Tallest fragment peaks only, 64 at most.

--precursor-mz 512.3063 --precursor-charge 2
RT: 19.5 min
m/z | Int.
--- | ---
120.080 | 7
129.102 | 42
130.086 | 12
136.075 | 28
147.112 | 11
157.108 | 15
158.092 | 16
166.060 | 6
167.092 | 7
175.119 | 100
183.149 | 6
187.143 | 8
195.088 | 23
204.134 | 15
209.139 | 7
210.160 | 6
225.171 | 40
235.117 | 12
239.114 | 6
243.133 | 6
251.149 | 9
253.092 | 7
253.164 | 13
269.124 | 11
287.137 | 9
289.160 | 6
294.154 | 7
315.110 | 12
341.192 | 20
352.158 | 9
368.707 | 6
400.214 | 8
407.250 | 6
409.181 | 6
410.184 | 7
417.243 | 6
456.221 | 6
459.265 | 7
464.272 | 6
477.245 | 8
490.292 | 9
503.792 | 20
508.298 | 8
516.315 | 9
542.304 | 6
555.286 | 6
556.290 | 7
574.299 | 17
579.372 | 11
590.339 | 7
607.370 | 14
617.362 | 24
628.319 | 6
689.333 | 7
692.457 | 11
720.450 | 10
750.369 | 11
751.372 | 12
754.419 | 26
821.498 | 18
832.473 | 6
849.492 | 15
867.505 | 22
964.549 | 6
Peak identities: y1-H2O = 157.108, y1-NH3 = 158.092, y1 = 175.119, int(HT) = 239.114, int(LE) = 243.133, int(LH) = 251.149, b2-NH3 = 253.164, y2-NH3 = 287.137, y6-H2O 2+ = 368.707, y3-NH3 = 400.214, b3 = 407.250, y3 = 417.243, b4-H2O = 490.292, parent-NH3 2+ = 503.792, b4 = 508.298, y4 = 516.315, a5 = 579.372, b5-NH3 = 590.339, b5 = 607.370, y5 = 617.362, a6 = 692.457, b6 = 720.450, y6 = 754.419, a7 = 821.498, b7-NH3 = 832.473, b7 = 849.492, y7 = 867.505
Match: RLHTVLER
Estimated confidence: confident
Modified residues: none | Formula: C44H78N16O12 | Theoretical neutral mass: 1022.5985 Da | Precursor error: -0.5 ppm | Bonds covered: 7 of 7 | Species: Proteus mirabilis | Stretches of unproven order: none

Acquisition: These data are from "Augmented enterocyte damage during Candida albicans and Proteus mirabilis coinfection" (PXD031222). Organisms in this study: Candida albicans and Proteus mirabilis HI4320. The sample: strain: HI4320; medium: KBM cell culture medium; treatment: none (unconditioned medium); time: 5 h. Proteolytic enzyme: trypsin. Acquisition was done on Q Exactive HF.